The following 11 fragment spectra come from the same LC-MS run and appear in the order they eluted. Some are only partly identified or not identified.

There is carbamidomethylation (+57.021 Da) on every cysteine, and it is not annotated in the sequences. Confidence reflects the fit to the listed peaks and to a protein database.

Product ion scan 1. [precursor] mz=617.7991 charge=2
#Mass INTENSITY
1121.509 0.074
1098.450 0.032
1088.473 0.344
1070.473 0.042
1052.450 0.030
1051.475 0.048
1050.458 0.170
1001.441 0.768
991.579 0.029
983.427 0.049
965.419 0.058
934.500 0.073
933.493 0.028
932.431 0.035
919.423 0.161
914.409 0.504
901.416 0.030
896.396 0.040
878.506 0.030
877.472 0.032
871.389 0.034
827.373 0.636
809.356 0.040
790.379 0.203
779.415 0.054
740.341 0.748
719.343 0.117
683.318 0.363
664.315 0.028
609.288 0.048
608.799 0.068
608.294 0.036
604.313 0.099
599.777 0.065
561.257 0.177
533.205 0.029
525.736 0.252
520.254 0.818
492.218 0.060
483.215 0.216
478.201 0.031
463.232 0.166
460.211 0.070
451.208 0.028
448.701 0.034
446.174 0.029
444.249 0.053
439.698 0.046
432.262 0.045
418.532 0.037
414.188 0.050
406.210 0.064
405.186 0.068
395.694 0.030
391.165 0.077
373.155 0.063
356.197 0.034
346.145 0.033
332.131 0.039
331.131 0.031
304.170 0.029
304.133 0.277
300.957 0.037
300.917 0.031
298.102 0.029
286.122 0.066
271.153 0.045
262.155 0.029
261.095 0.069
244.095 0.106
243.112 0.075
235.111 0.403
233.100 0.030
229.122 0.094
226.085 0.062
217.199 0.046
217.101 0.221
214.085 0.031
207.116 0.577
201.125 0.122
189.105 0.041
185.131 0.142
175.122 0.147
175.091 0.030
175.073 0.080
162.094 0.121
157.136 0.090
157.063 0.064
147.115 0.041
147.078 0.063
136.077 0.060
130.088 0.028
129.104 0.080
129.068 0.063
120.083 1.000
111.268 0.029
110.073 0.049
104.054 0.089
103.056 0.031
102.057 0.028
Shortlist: {"IAMEAN[+0.9840]GDKER": "high"}
Chemical formula: C49H83N15O20S | Residues the ladder does not order: G7-D8
Marked peaks: y1+ at 175.122; y2+ at 304.170; y3+ at 432.262; y5+ at 604.313; y6+ at 719.343; y7+ at 790.379; y7++ at 395.694; y8+ at 919.423; y8++ at 460.211; y9+ at 1050.458; y9++ at 525.736; y10+ at 1121.509; y10++ at 561.257; b2+ at 185.131; y8-H2O+ at 901.416; y8-H2O++ at 451.208; b9-NH3+ at 914.409; a2+ at 157.136; prec-H2O++ at 608.799; prec-NH3++ at 609.288; int(AN[+0.9840]G) at 244.095; int(AME) at 332.131; Imm-E at 102.057; Imm-M at 104.054

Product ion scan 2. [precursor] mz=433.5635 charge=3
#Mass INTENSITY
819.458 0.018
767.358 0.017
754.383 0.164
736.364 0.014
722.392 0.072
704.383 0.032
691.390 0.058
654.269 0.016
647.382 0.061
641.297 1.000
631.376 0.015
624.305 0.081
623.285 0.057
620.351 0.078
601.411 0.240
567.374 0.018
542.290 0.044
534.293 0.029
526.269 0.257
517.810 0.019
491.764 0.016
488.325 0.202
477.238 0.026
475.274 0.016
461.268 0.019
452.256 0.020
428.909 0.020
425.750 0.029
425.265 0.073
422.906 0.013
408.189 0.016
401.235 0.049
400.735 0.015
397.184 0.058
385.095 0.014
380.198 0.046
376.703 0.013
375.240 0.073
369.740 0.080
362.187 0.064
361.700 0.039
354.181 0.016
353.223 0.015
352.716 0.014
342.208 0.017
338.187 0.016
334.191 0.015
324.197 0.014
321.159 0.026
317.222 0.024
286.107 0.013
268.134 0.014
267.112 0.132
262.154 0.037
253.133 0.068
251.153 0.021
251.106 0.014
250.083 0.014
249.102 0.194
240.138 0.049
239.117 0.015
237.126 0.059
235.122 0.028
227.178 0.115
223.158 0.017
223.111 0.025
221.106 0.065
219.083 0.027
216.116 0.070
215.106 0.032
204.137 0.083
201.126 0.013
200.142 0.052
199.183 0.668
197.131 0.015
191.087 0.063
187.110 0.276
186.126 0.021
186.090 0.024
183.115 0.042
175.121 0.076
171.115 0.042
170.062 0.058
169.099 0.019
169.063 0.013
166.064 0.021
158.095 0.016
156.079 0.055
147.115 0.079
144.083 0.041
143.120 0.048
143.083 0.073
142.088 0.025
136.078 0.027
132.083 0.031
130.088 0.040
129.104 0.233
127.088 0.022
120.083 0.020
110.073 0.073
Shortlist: {"DVTYDHHLIGK selected as M+1": "fairly high"}
Chemical formula: C58H88N16O18 | Residues the ladder does not order: D1-V2, H7-L8
Marked peaks: y1+ at 147.115; y2+ at 204.137; y3+ at 317.222; y5+ at 567.374; y6++ at 352.716; y7+ at 819.458; y8++ at 491.764; y9++ at 542.290; b2+ at 215.106; y1-H2O+ at 129.104; y1-NH3+ at 130.088; y2-H2O+ at 186.126; a2+ at 187.110; Imm-H at 110.073; Imm-Y at 136.078

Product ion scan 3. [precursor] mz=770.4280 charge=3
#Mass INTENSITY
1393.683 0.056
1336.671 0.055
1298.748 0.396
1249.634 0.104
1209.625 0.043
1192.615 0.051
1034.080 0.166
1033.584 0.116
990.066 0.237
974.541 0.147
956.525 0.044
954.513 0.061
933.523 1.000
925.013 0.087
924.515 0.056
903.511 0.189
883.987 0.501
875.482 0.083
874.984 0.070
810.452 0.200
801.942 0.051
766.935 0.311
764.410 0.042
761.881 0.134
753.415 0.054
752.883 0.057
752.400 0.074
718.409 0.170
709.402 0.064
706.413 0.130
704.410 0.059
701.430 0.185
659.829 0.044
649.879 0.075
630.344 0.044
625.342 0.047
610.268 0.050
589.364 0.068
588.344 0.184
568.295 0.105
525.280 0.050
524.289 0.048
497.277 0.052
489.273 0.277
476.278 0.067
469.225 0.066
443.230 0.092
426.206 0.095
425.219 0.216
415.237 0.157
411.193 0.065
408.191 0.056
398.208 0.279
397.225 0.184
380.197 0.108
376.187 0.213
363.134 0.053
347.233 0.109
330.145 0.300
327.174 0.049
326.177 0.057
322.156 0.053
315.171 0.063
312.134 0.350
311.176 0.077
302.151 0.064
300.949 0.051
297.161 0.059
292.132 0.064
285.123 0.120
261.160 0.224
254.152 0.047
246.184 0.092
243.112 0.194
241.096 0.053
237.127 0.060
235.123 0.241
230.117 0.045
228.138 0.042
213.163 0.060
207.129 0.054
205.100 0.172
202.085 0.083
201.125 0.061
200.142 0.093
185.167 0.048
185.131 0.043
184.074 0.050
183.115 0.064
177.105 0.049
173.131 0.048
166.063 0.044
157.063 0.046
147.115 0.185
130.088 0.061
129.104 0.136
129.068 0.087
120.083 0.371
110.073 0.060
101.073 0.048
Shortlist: {"AGNSIVFSPHPNALNSILETVK selected as M+1": "high"}
Chemical formula: C103H166N28O32 | Residues the ladder does not order: A1-G2, P11-I17
Marked peaks: y1+ at 147.115; y2+ at 246.184; y3+ at 347.233; y4+ at 476.278; y5+ at 589.364; y12+ at 1298.748; y12++ at 649.879; y13++ at 718.409; y14++ at 766.935; y15++ at 810.452; y16++ at 883.987; y17++ at 933.523; y18++ at 990.066; y19++ at 1033.584; b2+ at 129.068; b3+ at 243.112; b4+ at 330.145; b5+ at 443.230; y1-H2O+ at 129.104; y1-NH3+ at 130.088; y13-H2O++ at 709.402; y15-NH3++ at 801.942; y16-H2O++ at 874.984; y16-NH3++ at 875.482; y17-H2O++ at 924.515; y17-NH3++ at 925.013; b4-H2O+ at 312.134; b5-H2O+ at 425.219; b5-NH3+ at 426.206; b6-H2O+ at 524.289; a2+ at 101.073; a4+ at 302.151; a5+ at 415.237; prec-NH3+++ at 764.410; int(SI-CO) at 173.131; int(SI-H2O) at 183.115; int(NS-H2O) at 184.074; int(AL) at 185.131; int(IV-CO) at 185.167; int(LN-CO) at 200.142; int(SI) at 201.125; int(NS) at 202.085; int(PH-CO) at 207.129; int(IV) at 213.163; int(LN) at 228.138; int(PH) at 235.123; int(NSI-H2O) at 297.161; int(NSI) at 315.171; int(SPH) at 322.156; int(FSPH) at 469.225; int(PHPNAL) at 630.344; Imm-H at 110.073; Imm-F at 120.083; y19++ 13C at 1034.080

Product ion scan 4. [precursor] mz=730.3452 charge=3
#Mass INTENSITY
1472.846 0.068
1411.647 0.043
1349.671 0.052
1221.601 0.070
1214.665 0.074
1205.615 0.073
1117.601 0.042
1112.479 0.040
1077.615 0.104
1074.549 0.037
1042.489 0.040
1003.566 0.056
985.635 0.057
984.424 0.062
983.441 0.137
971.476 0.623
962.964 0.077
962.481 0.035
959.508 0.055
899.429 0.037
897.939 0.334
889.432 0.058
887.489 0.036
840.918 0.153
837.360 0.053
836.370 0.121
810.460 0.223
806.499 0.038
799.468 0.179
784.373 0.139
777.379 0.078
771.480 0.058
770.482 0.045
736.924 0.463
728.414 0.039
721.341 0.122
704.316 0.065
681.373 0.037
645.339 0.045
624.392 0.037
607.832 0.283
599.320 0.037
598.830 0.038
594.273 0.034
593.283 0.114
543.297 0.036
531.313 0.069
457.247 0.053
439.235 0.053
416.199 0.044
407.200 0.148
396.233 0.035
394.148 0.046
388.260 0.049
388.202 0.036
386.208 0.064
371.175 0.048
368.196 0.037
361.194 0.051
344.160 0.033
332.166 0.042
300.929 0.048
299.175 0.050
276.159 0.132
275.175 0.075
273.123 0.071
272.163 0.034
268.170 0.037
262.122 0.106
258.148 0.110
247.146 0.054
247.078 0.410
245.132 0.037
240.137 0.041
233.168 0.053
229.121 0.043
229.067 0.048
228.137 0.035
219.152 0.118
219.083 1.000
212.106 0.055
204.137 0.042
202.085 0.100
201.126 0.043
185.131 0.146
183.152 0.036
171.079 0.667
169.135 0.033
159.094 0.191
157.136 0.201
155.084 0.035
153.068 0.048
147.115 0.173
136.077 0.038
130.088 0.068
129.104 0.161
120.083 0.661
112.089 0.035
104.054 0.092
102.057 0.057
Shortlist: {"DMFNLRPTTEFDQWMEK selected as M+1": "high"}
Chemical formula: C97H142N24O30S2 | Residues the ladder does not order: D1-M2, P7-T9
Marked peaks: y1+ at 147.115; y2+ at 276.159; y3+ at 407.200; y4+ at 593.283; y5+ at 721.341; y6+ at 836.370; y7+ at 983.441; y8+ at 1112.479; y11+ at 1411.647; y12++ at 784.373; y13++ at 840.918; y14++ at 897.939; y15++ at 971.476; b2+ at 247.078; b3+ at 394.148; b6+ at 777.379; y1-H2O+ at 129.104; y1-NH3+ at 130.088; y2-H2O+ at 258.148; y5-NH3+ at 704.316; y14-NH3++ at 889.432; y15-NH3++ at 962.964; b2-H2O+ at 229.067; a2+ at 219.083; int(NL) at 228.137; int(FN) at 262.122; int(FNLR) at 531.313; Imm-E at 102.057; Imm-M at 104.054; Imm-R-NH3 at 112.089; Imm-F at 120.083; Imm-W at 159.094

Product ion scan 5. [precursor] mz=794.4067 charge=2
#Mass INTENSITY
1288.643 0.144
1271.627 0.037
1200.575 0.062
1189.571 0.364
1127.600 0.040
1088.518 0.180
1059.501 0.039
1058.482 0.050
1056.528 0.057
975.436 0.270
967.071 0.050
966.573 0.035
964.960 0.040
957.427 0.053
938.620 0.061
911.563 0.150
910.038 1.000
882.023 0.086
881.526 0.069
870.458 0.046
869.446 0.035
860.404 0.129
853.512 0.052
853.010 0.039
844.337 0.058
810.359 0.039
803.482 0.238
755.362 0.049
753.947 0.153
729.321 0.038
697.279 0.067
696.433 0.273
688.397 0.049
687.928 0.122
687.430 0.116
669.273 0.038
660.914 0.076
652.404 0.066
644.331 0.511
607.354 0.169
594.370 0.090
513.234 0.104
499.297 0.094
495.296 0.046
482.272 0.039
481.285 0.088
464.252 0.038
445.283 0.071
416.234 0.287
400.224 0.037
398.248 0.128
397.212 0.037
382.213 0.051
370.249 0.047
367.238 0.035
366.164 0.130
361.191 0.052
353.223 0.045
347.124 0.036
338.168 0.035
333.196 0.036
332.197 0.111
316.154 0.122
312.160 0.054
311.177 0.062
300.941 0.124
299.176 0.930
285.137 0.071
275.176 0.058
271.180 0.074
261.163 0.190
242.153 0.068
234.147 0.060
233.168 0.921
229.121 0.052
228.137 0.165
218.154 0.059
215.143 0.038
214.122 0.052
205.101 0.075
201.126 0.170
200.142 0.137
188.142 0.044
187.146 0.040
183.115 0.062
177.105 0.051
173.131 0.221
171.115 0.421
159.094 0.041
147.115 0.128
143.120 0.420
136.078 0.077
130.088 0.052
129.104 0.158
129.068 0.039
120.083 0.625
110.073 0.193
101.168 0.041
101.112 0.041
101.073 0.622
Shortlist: {"GLQVTIDSEPMHFI selected as M+1": "high"}
Chemical formula: C71H111N17O22S | Residues the ladder does not order: G1-L2, S8-E9, P10-M11, H12-I14
Marked peaks: y3+ at 416.234; y5+ at 644.331; y7+ at 860.404; y8+ at 975.436; y9+ at 1088.518; y10+ at 1189.571; y11+ at 1288.643; b2+ at 171.115; b3+ at 299.176; b4+ at 398.248; b5+ at 499.297; y2-H2O+ at 261.163; y6-H2O+ at 755.362; y8-H2O+ at 957.427; b5-H2O+ at 481.285; b5-NH3+ at 482.272; b6-H2O+ at 594.370; a2+ at 143.120; a3+ at 271.180; a4+ at 370.249; int(IDS) at 316.154; int(PMH) at 366.164; int(PMHF) at 513.234; Imm-Q at 101.073; Imm-H at 110.073; Imm-F at 120.083

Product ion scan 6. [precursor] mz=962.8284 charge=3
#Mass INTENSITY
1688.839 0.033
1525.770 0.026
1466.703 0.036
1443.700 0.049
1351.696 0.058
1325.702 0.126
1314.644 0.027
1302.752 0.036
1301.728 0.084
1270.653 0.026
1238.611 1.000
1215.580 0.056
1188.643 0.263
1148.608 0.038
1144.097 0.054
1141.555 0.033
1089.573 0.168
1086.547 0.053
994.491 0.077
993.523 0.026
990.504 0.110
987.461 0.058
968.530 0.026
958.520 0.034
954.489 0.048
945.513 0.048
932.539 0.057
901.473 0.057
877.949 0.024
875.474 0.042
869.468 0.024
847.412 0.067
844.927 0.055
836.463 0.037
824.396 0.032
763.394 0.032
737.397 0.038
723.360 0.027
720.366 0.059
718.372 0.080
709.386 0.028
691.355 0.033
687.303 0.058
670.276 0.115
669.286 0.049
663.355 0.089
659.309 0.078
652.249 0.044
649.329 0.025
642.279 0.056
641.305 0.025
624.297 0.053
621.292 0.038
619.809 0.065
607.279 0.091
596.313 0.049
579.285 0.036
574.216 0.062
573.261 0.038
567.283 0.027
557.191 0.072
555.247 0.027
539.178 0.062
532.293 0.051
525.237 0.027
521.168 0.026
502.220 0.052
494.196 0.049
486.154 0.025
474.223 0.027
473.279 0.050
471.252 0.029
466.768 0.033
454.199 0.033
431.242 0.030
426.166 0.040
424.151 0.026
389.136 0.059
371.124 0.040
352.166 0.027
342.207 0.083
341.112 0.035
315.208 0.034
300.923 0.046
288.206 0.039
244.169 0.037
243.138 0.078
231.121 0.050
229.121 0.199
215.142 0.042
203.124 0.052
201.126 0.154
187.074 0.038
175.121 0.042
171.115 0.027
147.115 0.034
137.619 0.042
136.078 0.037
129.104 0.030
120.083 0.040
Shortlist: {"DILEEDGQAIIYAEPADFHAVQEALK selected as M+1": "fairly high"}
Chemical formula: C129H197N31O44 | Residues the ladder does not order: D1-I2, E5-Q8, A9-I10, A13-E14, P15-L25
Marked peaks: y1+ at 147.115; y12+ at 1325.702; y12++ at 663.355; y14+ at 1525.770; y14++ at 763.394; y15+ at 1688.839; y15++ at 844.927; y16++ at 901.473; y18++ at 993.523; b2+ at 229.121; b3+ at 342.207; b4+ at 471.252; y1-H2O+ at 129.104; a2+ at 201.126; Imm-F at 120.083; Imm-Y at 136.078

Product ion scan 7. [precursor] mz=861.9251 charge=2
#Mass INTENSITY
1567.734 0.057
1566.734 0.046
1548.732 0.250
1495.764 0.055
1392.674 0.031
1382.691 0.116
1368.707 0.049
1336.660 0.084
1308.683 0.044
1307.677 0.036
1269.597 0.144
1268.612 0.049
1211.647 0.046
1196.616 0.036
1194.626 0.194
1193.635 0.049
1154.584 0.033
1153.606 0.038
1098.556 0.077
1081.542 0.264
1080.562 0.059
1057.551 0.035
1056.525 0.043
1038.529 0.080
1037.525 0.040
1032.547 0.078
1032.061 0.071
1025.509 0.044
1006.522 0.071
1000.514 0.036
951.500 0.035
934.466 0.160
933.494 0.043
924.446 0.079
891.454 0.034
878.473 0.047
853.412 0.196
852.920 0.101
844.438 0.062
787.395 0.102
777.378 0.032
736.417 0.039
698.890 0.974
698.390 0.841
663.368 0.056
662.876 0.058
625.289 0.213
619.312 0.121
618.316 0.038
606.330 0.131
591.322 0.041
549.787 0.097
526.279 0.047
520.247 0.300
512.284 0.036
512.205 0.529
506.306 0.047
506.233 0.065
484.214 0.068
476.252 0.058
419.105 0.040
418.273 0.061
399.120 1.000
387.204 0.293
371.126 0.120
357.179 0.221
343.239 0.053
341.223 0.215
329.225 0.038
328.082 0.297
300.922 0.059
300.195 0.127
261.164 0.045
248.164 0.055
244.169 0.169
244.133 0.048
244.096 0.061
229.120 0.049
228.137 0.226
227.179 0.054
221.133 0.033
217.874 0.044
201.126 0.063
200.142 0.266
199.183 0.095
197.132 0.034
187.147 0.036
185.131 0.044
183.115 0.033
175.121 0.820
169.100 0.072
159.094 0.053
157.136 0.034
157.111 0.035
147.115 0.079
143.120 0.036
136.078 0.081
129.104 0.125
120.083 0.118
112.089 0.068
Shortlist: {"DN[-17.0265]DAIIFFNFRPDR": "medium"}
Marked peaks: y1+ at 175.121; y3+ at 387.204; y7+ at 951.500; y7++ at 476.252; y8+ at 1098.556; y8++ at 549.787; y9+ at 1211.647; y9++ at 606.330; y10++ at 662.876; y11++ at 698.390; b3+ at 328.082; b4+ at 399.120; b5+ at 512.205; b6+ at 625.289; b11+ at 1336.660; b13+ at 1548.732; y1-H2O+ at 157.111; y4-NH3+ at 526.279; y6-NH3+ at 787.395; y7-NH3+ at 934.466; y8-H2O+ at 1080.562; y8-NH3+ at 1081.542; y9-H2O+ at 1193.635; y9-NH3+ at 1194.626; a4+ at 371.126; a5+ at 484.214; prec-H2O++ at 852.920; prec-NH3++ at 853.412; int(AI-CO) at 157.136; int(AI) at 185.131; int(II-CO) at 199.183; int(II) at 227.179; int(IF) at 261.164; Imm-R-NH3 at 112.089; Imm-F at 120.083; y11++ 13C at 698.890

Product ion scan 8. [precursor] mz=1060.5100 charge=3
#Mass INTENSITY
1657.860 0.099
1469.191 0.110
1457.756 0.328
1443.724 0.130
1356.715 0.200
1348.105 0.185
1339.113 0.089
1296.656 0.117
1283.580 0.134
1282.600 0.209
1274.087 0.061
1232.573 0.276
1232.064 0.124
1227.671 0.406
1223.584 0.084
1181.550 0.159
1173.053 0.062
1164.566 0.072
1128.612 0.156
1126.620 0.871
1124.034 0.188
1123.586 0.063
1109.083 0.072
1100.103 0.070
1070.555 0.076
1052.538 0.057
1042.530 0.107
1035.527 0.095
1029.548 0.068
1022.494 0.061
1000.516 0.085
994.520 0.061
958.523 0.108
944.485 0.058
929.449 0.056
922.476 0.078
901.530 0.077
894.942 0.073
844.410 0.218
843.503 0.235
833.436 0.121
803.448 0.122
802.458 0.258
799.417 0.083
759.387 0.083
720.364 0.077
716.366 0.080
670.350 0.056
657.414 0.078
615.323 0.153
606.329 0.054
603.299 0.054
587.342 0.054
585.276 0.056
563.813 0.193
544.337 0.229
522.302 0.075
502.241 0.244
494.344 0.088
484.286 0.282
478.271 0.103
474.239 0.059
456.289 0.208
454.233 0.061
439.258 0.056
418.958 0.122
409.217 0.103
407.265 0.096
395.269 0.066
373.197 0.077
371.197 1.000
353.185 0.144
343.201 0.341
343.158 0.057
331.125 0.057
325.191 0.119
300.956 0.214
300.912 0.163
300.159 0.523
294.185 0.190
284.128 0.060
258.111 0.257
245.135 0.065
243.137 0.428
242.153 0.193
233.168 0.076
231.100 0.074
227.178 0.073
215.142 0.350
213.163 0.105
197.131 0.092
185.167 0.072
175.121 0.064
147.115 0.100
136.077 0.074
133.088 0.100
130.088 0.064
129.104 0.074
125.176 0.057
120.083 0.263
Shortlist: {"IEGAIMTTN[+0.9840]GEDQCSLTETPADWLHIFK selected as M+1": "fairly high"}
Chemical formula: C138H212N34O48S2 | Residues the ladder does not order: I1-E2, G10-C14, S15-L16
Marked peaks: y1+ at 147.115; y2+ at 294.185; y3+ at 407.265; y4+ at 544.337; y5+ at 657.414; y6+ at 843.503; y7+ at 958.523; y8+ at 1029.548; y9+ at 1126.620; y9++ at 563.813; y10+ at 1227.671; y11+ at 1356.715; y12+ at 1457.756; y14+ at 1657.860; y19++ at 1124.034; y20++ at 1181.550; y21++ at 1232.064; y22++ at 1282.600; y23++ at 1348.105; b2+ at 243.137; b3+ at 300.159; b4+ at 371.197; b5+ at 484.286; b6+ at 615.323; b7+ at 716.366; y1-H2O+ at 129.104; y1-NH3+ at 130.088; y11-NH3++ at 670.350; y17-NH3++ at 1022.494; y22-NH3++ at 1274.087; y23-H2O++ at 1339.113; b4-H2O+ at 353.185; b8-H2O+ at 799.417; a2+ at 215.142; a4+ at 343.201; a5+ at 456.289; int(TE) at 231.100; int(GAI) at 242.153; int(IM) at 245.135; int(EGA) at 258.111; int(PAD) at 284.128; int(GAIM) at 373.197; Imm-F at 120.083; y21++ 13C at 1232.573

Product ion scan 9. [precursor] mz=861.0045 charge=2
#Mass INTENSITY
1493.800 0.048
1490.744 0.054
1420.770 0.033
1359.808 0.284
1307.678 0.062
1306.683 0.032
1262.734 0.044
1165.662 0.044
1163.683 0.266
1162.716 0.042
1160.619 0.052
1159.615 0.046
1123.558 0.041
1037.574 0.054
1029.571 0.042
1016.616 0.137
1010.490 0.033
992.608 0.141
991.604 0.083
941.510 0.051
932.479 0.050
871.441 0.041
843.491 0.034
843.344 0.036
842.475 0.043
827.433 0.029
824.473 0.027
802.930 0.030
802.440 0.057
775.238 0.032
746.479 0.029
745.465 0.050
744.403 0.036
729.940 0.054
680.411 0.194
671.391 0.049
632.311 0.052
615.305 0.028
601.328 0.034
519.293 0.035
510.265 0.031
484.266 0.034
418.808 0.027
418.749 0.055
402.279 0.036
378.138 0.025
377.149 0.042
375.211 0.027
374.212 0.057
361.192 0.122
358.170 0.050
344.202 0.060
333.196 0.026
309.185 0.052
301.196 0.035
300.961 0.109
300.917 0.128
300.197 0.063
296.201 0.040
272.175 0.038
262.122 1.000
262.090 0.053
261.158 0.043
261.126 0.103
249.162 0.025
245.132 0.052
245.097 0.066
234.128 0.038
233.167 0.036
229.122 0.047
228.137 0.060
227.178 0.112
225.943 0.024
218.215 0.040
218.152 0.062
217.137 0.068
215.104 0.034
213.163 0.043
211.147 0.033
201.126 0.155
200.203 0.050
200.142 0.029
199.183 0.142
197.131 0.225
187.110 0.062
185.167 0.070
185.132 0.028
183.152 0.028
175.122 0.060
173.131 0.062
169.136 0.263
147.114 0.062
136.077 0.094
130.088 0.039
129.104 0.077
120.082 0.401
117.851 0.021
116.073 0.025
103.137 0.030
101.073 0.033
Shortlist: {"FNVPVFGTELTIALAK selected as M+1": "high"}
Chemical formula: C82H130N18O22 | Residues the ladder does not order: F1-N2, G7-I12, A13-L14
Marked peaks: y1+ at 147.114; y2+ at 218.152; y4+ at 402.279; y10+ at 1016.616; y11+ at 1163.683; y12+ at 1262.734; y13+ at 1359.808; y13++ at 680.411; y14++ at 729.940; b2+ at 262.122; b3+ at 361.192; y1-H2O+ at 129.104; y1-NH3+ at 130.088; y2-H2O+ at 200.142; y2-NH3+ at 201.126; y13-H2O++ at 671.391; b2-NH3+ at 245.097; a2+ at 234.128; a3+ at 333.196; int(VPV) at 296.201; int(PVF) at 344.202; Imm-F at 120.082

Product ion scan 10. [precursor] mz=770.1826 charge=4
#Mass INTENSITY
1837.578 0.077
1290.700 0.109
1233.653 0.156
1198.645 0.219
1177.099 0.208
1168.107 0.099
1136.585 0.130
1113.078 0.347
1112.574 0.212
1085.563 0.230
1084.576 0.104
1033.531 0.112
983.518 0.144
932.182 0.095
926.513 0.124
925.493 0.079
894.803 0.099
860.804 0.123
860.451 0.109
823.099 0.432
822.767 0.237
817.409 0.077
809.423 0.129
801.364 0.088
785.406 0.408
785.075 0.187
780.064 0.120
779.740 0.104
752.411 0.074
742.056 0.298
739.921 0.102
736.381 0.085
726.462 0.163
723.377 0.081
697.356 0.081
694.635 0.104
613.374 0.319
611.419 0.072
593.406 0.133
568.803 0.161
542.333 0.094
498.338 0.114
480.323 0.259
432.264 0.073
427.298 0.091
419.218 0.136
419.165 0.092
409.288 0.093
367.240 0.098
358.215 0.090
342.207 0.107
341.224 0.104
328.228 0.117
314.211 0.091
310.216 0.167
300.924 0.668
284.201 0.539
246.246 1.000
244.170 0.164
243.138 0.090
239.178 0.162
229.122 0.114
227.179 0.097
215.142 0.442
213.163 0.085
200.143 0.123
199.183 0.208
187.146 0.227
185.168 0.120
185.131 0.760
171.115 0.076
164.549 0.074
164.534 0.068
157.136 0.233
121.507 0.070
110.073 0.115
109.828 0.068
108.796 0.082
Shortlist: {"IAVLTLIEGTTDEEIAKDVAMHIAAINPK selected as M+1": "high"}
Chemical formula: C136H230N34O44S | Residues the ladder does not order: I1-A2, L4-T5, G9-T10, T11-D12, E13-I15, A16-M21, A25-I26, P28-K29
Marked peaks: y2+ at 244.170; y3+ at 358.215; y5+ at 542.333; y6+ at 613.374; y7+ at 726.462; y8++ at 432.264; y14++ at 739.921; y17++ at 925.493; y19++ at 1033.531; y21++ at 1112.574; y21+++ at 742.056; y22++ at 1177.099; y22+++ at 785.075; y23++ at 1233.653; y23+++ at 822.767; y24+++ at 860.451; b2+ at 185.131; b3+ at 284.201; b5+ at 498.338; b6+ at 611.419; y22-H2O++ at 1168.107; b5-H2O+ at 480.323; b6-H2O+ at 593.406; a2+ at 157.136; int(LTL-H2O) at 310.216; int(VLT) at 314.211; int(LTL) at 328.228; int(VLTL) at 427.298; Imm-H at 110.073; y22+++ 13C at 785.406; y23+++ 13C at 823.099; y21++ 13C at 1113.078

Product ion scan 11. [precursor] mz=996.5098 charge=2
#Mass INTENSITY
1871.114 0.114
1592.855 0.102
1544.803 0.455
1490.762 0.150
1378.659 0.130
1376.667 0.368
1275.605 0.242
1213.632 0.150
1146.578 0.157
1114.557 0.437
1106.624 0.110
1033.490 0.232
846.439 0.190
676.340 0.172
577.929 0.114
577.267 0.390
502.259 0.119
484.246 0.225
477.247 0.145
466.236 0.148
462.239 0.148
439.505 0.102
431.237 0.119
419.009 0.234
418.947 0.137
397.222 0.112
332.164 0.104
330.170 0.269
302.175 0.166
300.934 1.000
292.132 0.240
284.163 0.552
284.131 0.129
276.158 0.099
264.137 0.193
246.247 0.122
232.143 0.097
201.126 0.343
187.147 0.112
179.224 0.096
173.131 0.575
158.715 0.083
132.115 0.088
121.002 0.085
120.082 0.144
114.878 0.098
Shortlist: {"SIEATLTELEEVVDWEK selected as M+1": "high"}
Chemical formula: C88H139N19O33 | Residues the ladder does not order: S1-I2, A4-T5, E10-V12, E16-K17
Marked peaks: y2+ at 276.158; y3+ at 462.239; y4+ at 577.267; y5+ at 676.340; y8+ at 1033.490; y9+ at 1146.578; y10+ at 1275.605; y11+ at 1376.667; b2+ at 201.126; b3+ at 330.170; b5+ at 502.259; b5-H2O+ at 484.246; a2+ at 173.131; a3+ at 302.175

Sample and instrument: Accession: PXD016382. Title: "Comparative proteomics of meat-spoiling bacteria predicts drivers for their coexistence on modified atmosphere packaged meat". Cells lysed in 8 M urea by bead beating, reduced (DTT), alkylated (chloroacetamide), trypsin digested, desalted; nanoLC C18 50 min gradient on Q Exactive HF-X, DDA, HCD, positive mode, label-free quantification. Sample conditions: material: bacterial cells; medium: meat simulation medium; time: exponential growth phase. Proteins were cut into peptides with trypsin. Fragmentation: HCD; instrument: Q Exactive HF-X.